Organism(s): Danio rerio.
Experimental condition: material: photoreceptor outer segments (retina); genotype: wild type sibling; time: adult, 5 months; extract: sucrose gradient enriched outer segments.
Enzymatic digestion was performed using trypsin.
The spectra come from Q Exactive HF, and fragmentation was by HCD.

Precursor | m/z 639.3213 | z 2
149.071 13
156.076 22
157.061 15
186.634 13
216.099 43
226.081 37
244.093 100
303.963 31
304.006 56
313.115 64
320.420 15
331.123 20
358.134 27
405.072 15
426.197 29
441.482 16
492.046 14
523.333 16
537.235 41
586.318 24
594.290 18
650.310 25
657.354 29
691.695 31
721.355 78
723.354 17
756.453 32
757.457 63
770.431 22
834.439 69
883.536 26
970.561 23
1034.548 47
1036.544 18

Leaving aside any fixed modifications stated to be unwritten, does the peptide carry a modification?
Reportable modification: yes; oxidation on M9.

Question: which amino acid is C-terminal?
Lysine, symbol K.

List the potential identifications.
NESLIAINM(+15.99)EK, probability 0.99

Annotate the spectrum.
a2: 216.099
b2-H2O: 226.081
b2: 244.093
b3-H2O: 313.115
b3: 331.123
b4-H2O: 426.197
y4: 537.235
y5-CH4SO: 586.318
y5: 650.310
y6-CH4SO: 657.354
y6: 721.355
y7: 834.439
y9-CH4SO: 970.561
y9: 1034.548